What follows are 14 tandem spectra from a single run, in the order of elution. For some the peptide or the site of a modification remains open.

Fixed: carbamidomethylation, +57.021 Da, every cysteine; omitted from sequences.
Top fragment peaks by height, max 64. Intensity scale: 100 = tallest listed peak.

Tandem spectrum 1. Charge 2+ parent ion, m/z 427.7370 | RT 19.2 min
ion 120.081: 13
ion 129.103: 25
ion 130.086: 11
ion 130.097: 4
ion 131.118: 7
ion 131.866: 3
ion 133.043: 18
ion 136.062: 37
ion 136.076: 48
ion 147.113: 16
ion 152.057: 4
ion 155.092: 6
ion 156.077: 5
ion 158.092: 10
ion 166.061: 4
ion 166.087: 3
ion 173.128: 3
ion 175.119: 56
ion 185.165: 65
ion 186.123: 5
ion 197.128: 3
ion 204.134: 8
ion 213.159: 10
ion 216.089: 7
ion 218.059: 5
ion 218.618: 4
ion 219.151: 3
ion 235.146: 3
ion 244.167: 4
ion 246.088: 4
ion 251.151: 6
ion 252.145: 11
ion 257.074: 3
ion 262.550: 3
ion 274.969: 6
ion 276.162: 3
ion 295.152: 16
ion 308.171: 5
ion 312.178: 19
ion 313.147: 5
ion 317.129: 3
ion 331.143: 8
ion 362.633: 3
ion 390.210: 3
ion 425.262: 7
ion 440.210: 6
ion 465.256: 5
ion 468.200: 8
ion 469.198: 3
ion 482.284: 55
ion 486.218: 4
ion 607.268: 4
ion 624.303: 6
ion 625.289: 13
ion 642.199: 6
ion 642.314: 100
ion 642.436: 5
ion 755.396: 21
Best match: VLCGIHR (prob. 99%)
Modifications: only the fixed ones; Explained intensity: 59%
Labelled peaks:
133.043 Imm-C(cam)
158.092 y1-NH3
175.119 y1
185.165 a2
213.159 b2
218.059 int CG
251.151 int IH
295.152 y2-NH3
308.171 int GIH
312.178 y2
313.147 y5-NH3²⁺
331.143 int LCG
425.262 y3
465.256 y4-NH3
468.200 int CGIH
482.284 y4
625.289 y5-NH3
642.314 y5
755.396 y6

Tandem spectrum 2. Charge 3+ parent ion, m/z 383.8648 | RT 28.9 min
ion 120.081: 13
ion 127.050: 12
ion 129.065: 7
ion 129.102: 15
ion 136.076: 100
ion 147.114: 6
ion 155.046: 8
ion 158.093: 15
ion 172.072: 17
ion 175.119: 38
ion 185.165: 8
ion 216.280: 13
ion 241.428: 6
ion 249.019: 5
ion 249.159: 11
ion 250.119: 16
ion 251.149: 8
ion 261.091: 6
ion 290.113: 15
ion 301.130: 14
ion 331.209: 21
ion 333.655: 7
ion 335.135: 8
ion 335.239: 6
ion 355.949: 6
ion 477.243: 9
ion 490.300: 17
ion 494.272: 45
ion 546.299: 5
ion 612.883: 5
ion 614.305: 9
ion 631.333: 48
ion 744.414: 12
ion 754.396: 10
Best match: AGNYIHYGVR (prob. 99%)
Modifications: none; Explained intensity: 65%
Labelled peaks:
129.065 b2
136.076 Imm-Y
158.093 y1-NH3
172.072 int GN
175.119 y1
251.149 int IH
301.130 int HY
331.209 y3
335.135 int GNY
477.243 y4-NH3
494.272 y4
614.305 y5-NH3
631.333 y5
744.414 y6

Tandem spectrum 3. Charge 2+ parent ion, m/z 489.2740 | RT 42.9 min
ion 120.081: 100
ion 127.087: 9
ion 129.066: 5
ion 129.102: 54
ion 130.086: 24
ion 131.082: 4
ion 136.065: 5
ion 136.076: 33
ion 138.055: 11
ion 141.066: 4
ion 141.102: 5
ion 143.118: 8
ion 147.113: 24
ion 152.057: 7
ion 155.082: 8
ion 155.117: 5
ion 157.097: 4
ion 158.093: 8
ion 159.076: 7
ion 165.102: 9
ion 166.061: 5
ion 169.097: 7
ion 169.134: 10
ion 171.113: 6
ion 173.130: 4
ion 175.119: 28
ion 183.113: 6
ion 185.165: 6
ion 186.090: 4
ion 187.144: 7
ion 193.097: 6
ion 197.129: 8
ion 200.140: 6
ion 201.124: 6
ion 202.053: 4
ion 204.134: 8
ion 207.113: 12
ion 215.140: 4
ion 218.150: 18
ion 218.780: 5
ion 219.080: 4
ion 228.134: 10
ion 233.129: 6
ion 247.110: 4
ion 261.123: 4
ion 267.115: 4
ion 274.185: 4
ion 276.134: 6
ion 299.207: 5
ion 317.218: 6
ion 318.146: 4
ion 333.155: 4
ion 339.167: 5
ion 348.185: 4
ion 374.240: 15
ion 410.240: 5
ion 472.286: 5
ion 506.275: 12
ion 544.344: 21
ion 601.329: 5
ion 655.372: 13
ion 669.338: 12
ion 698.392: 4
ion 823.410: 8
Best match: ASFQGIGVAK (prob. 99%)
Modifications: none; Explained intensity: 49%
Labelled peaks:
120.081 Imm-F
129.102 y1-H2O
130.086 y1-NH3
131.082 a2
141.066 b2-H2O
147.113 y1
159.076 b2
200.140 y2-H2O
201.124 y2-NH3
218.150 y2
228.134 int GIG
299.207 y3-H2O
317.218 y3
333.155 int FQG
374.240 y4
410.240 y8²⁺
544.344 y6
655.372 y7-NH3

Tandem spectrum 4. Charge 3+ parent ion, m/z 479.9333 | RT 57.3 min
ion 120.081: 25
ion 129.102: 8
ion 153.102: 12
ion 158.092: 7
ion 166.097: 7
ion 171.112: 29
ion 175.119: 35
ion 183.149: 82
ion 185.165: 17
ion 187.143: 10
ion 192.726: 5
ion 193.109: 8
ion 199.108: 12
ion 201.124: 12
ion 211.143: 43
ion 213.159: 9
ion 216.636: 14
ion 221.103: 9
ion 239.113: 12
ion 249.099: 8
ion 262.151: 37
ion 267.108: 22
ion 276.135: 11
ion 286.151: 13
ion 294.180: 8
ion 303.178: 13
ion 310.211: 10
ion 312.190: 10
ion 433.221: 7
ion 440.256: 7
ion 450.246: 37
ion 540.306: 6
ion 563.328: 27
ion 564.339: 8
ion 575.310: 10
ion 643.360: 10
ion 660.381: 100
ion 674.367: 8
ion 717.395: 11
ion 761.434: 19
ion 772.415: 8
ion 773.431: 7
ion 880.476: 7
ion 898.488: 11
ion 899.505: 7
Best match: TPIVEHTPLFQR (prob. 99%)
Modifications: none; Explained intensity: 77%
Labelled peaks:
120.081 Imm-F
158.092 y1-NH3
171.112 a2
175.119 y1
183.149 int PI-CO
185.165 int IV-CO
199.108 b2
211.143 int PI
213.159 int IV
221.103 int HT-H2O
239.113 int HT
249.099 int EH-H2O
267.108 int EH
276.135 int FQ
286.151 y2-NH3
294.180 b3-H2O
303.178 y2
310.211 int PIV
312.190 b3
433.221 y3-NH3
450.246 y3
540.306 b5
563.328 y4
643.360 y5-NH3
660.381 y5
761.434 y6
880.476 y7-H2O
898.488 y7

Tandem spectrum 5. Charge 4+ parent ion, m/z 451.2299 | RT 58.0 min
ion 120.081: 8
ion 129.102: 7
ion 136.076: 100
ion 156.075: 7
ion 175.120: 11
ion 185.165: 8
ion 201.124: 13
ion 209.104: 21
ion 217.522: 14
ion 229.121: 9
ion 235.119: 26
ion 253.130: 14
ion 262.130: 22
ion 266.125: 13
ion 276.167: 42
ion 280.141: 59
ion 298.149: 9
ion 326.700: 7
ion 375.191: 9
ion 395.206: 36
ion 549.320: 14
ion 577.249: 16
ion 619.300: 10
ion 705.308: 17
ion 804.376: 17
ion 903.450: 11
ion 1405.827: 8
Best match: TSNHHQVVIDYLAAHP (prob. 90%)
Modifications: none; Explained intensity: 56%
Labelled peaks:
136.076 Imm-Y
235.119 y2-H2O
253.130 y2
280.141 int AAH
395.206 y4
577.249 b5
705.308 b6
804.376 b7
903.450 b8

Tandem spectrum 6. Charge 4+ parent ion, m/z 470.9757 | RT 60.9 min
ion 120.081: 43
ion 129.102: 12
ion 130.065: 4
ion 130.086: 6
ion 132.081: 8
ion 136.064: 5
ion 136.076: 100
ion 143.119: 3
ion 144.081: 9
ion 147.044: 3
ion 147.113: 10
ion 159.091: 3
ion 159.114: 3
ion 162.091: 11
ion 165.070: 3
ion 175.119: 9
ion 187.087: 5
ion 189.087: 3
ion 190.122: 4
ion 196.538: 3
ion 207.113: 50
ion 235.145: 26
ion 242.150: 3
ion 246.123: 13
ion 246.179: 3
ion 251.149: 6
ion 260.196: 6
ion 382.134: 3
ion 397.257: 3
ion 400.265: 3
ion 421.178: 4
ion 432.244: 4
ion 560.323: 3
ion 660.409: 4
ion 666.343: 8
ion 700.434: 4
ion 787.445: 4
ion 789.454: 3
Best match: YVSFSEDHELNYHLK (prob. 90%)
Modifications: none; Explained intensity: 56%
Labelled peaks:
120.081 Imm-F
129.102 y1-H2O
130.086 y1-NH3
136.076 Imm-Y
147.113 y1
235.145 a2
251.149 int HL
260.196 y2
382.134 int EDH
397.257 y3
560.323 y4
787.445 y6

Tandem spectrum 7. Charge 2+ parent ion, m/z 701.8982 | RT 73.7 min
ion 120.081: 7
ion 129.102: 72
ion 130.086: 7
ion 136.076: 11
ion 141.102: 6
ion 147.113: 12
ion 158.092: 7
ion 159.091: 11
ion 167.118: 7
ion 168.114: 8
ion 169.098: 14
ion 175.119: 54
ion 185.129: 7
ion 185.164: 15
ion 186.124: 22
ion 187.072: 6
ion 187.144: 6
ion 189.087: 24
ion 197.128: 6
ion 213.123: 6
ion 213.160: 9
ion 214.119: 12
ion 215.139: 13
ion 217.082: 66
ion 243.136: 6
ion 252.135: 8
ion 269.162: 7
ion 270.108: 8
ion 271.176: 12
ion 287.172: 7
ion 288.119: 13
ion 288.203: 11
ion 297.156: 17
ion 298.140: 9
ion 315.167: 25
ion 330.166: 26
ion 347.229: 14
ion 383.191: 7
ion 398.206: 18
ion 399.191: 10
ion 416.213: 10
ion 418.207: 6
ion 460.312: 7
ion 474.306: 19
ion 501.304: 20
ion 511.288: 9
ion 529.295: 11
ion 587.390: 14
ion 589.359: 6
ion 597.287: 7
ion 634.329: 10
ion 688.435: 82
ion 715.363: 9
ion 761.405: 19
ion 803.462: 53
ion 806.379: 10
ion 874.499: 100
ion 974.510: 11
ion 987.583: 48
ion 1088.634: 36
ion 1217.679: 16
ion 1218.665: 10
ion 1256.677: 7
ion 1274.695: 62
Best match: KGETLADTISVLR (prob. 99%)
Modifications: none; Explained intensity: 76%
Labelled peaks:
158.092 y1-NH3
168.114 b2-H2O
169.098 b2-NH3
175.119 y1
185.129 int LA
185.164 int VL-CO
186.124 b2
187.072 int GE
187.144 int TL-CO
189.087 int DT-CO
197.128 int TL-H2O
213.160 int VL
215.139 int TL
217.082 int DT
270.108 int GET-H2O
271.176 y2-NH3
287.172 a3
288.119 int GET
288.203 y2
297.156 b3-H2O
298.140 b3-NH3
315.167 b3
330.166 int DTI
398.206 b4-H2O
399.191 b4-NH3
416.213 b4
474.306 y4
501.304 a5
511.288 b5-H2O
529.295 b5
587.390 y5
688.435 y6
715.363 b7
803.462 y7
874.499 y8
987.583 y9
1088.634 y10
1217.679 y11
1256.677 y12-H2O
1274.695 y12

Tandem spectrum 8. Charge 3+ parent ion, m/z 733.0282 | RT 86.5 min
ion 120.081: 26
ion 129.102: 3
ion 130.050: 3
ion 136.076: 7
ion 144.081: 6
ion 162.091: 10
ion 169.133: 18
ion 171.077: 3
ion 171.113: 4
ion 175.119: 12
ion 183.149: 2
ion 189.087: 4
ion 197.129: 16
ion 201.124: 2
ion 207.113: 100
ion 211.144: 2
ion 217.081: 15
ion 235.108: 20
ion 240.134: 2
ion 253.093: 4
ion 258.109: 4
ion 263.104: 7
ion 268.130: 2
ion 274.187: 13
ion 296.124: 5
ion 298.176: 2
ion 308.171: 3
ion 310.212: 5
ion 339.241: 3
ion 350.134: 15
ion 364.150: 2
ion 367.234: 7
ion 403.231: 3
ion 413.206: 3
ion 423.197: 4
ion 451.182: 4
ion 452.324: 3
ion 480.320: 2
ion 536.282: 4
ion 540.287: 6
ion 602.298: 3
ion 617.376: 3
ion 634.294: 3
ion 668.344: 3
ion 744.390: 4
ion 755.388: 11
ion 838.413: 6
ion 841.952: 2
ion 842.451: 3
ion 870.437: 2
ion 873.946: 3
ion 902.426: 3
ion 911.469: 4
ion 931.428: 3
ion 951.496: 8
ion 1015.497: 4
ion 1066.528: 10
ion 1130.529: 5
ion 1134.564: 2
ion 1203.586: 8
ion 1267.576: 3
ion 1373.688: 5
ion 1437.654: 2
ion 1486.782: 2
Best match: SFDTPVLGLHDLM[Oxidation]SQHEVR (prob. 99%)
Modifications: oxidation on M13; Explained intensity: 83%
Labelled peaks:
120.081 Imm-F
169.133 int PV-CO
171.113 int LG
175.119 y1
189.087 int DT-CO
197.129 int PV
207.113 a2
217.081 int DT
235.108 b2
253.093 int HD
263.104 int FD
274.187 y2
298.176 int TPV
308.171 int GLH
310.212 int PVL
350.134 b3
364.150 int FDT
367.234 int PVLG
403.231 y3
413.206 int DTPV
423.197 int GLHD
451.182 b4
480.320 int PVLGL
540.287 y4
602.298 y10-CH4SO²⁺
617.376 int PVLGLH
634.294 y10²⁺
668.344 y5
755.388 y6
838.413 y7-CH4SO
841.952 y15-CH4SO²⁺
842.451 y15-CH4SO²⁺+i
873.946 y15²⁺
902.426 y7
951.496 y8-CH4SO
1015.497 y8
1066.528 y9-CH4SO
1130.529 y9
1203.586 y10-CH4SO
1267.576 y10
1373.688 y12-CH4SO
1486.782 y13-CH4SO

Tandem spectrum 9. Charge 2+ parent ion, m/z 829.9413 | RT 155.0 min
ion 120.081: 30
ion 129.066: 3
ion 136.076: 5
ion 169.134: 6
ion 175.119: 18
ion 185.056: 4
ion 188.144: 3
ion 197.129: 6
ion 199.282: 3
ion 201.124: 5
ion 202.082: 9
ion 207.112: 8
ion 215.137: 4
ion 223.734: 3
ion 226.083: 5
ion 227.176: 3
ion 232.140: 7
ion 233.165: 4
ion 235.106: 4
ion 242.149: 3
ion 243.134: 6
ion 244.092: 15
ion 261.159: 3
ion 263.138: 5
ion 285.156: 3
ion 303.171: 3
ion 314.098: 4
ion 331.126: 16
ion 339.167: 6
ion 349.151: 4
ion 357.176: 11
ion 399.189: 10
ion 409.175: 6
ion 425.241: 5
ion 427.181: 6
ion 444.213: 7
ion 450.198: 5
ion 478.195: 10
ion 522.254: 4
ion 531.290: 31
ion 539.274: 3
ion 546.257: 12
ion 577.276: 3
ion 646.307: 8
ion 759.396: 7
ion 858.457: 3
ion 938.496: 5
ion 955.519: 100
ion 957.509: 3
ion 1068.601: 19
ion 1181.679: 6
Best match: FSNELLPVLDNLER (prob. 99%)
Modifications: none; Explained intensity: 76%
Labelled peaks:
120.081 Imm-F
169.134 int PV-CO
175.119 y1
197.129 int PV
202.082 int SN
207.112 a2
215.137 int EL-CO
226.083 int NE-H2O
227.176 int LL
235.106 b2
243.134 int EL
244.092 int NE
331.126 int SNE
339.167 int NEL-H2O
349.151 b3
357.176 int NEL
425.241 int PVLD
450.198 a4
478.195 b4
531.290 y4
646.307 y5
759.396 y6
858.457 y7
938.496 y8-NH3
955.519 y8
1068.601 y9
1181.679 y10

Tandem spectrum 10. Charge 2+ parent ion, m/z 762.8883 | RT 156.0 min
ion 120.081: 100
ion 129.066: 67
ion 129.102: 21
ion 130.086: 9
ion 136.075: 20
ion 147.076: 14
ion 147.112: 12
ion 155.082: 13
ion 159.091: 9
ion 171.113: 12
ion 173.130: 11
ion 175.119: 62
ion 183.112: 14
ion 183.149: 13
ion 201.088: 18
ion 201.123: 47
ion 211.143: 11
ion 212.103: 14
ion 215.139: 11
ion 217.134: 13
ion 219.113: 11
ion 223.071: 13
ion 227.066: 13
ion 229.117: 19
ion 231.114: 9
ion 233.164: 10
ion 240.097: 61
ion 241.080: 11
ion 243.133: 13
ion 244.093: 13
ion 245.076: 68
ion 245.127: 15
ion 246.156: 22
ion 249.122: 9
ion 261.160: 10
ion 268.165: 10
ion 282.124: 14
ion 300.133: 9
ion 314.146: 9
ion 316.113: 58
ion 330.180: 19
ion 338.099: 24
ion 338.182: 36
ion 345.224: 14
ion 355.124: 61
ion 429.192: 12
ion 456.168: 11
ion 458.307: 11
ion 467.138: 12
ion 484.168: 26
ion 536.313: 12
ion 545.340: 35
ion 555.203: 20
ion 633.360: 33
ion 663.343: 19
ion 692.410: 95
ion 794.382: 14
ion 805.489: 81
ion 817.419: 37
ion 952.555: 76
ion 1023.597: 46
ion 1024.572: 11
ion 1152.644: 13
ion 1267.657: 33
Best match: EQDEAFIFSLVAR (prob. 99%)
Modifications: none; Explained intensity: 64%
Labelled peaks:
120.081 Imm-F
171.113 int VA
173.130 int SL-CO
175.119 y1
183.112 int SL-H2O
201.088 int EA
201.123 int SL
219.113 int AF
227.066 int DE-H2O
233.164 int FI-CO
240.097 b2-H2O
241.080 b2-NH3
244.093 int QD
245.076 int DE
246.156 y2
261.160 int FI
316.113 int DEA
345.224 y3
355.124 b3-H2O
458.307 y4
484.168 b4-H2O
545.340 y5
555.203 b5-H2O
692.410 y6
805.489 y7
952.555 y8
1023.597 y9
1152.644 y10
1267.657 y11

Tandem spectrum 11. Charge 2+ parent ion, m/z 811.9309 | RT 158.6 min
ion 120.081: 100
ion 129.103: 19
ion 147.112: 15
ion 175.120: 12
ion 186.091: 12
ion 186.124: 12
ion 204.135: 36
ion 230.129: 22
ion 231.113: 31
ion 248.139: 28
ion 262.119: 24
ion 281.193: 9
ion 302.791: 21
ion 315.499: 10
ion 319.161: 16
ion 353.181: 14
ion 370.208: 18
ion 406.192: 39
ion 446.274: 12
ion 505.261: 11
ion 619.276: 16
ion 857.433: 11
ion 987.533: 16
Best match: QFFNVIQQLVSDGK (prob. 90%)
Modifications: none; Explained intensity: 65%
Labelled peaks:
120.081 Imm-F
129.103 y1-H2O
147.112 y1
186.124 y2-H2O
204.135 y2
248.139 a2
262.119 int FN
319.161 y3
370.208 int IQQ
406.192 y4
505.261 y5
857.433 y8-NH3

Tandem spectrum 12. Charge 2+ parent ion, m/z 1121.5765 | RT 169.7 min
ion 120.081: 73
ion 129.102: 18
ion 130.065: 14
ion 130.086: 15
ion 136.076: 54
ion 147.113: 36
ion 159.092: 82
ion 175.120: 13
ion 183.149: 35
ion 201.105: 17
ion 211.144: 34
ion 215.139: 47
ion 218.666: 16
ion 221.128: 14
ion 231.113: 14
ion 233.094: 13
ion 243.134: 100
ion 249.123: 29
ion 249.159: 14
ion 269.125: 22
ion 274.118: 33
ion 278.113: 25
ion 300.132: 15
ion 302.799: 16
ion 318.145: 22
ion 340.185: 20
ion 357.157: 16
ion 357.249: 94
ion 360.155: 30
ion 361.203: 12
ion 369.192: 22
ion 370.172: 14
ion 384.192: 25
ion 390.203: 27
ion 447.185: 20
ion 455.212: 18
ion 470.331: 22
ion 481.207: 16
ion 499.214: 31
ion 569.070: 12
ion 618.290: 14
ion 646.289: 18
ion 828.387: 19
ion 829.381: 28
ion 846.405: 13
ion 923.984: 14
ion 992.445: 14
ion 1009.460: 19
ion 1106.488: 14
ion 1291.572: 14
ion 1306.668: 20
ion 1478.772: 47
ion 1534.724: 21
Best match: IEFTSWPGNTEFSIYLPIK (prob. 90%)
Modifications: none; Explained intensity: 56%
Labelled peaks:
120.081 Imm-F
129.102 y1-H2O
130.086 y1-NH3
136.076 Imm-Y
147.113 y1
159.092 Imm-W
183.149 int LP-CO
211.144 int LP
215.139 a2
221.128 int FT-CO
231.113 int FT-H2O
243.134 b2
249.123 int FT
269.125 int PGN
274.118 int SW
357.249 y3
370.172 int PGNT
390.203 b3
470.331 y4
499.214 int PGNTE

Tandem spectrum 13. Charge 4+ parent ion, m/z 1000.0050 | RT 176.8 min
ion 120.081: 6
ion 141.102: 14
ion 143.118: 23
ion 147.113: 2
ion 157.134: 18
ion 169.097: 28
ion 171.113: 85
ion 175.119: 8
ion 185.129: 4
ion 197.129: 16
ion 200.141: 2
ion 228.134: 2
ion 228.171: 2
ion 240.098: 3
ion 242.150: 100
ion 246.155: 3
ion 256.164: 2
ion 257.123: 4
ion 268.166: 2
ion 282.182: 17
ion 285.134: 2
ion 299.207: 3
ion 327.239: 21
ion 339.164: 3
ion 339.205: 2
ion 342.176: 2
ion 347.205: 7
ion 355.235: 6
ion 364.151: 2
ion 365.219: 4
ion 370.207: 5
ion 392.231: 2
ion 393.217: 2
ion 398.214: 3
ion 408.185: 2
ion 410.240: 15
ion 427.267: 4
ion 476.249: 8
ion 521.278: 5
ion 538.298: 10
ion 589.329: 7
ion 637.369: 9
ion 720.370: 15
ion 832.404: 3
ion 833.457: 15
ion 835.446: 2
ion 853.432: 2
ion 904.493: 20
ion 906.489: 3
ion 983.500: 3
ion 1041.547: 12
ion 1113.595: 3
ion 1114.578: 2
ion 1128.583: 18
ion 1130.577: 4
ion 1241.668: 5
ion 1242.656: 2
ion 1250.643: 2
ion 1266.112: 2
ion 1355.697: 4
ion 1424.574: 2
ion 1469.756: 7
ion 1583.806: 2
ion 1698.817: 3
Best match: VAAIPALQQVSEFIHFACTSEDINNLSHAIMLETAR (prob. 90%)
Modifications: only the fixed ones; Explained intensity: 86%
Labelled peaks:
120.081 Imm-F
141.102 int PA-CO
143.118 a2
157.134 int AI-CO
169.097 int PA
171.113 b2
175.119 y1
185.129 int AI
200.141 int QV-CO
228.134 int QV
242.150 b3
246.155 y2
256.164 int AAI
257.123 int QQ
282.182 int AIP
285.134 int HF
327.239 a4
342.176 int INN
347.205 y3
355.235 b4
364.151 int SEF
370.207 int LQQ
410.240 int PALQ
476.249 y4
521.278 y9²⁺
538.298 int PALQQ
589.329 y5
637.369 int PALQQV
720.370 y6
833.457 y7
904.493 y8
983.500 b18-NH3²⁺
1041.547 y9
1128.583 y10
1241.668 y11
1355.697 y12
1469.756 y13

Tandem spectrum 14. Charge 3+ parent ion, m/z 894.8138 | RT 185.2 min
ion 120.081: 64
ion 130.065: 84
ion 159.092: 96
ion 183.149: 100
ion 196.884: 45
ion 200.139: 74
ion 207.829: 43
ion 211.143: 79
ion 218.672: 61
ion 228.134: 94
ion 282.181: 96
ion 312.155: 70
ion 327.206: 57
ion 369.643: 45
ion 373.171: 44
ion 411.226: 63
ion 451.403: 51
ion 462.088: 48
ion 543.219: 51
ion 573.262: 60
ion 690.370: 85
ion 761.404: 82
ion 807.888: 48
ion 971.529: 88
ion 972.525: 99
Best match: WTADVSPDVVLNILSTPIASIVDEK (prob. 60%)
Labelled peaks:
159.092 Imm-W
282.181 int PIA
312.155 int PDV
373.171 y3-H2O
411.226 int PDVV
573.262 b5
690.370 y6
761.404 y7
971.529 y9
972.525 y9+i

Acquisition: The study covers Candida albicans and Proteus mirabilis HI4320. Recorded for this sample: strain: HI4320; medium: KBM cell culture medium; treatment: none (unconditioned medium); time: 5 h. The sample was digested using trypsin. Acquisition instrument: Q Exactive HF.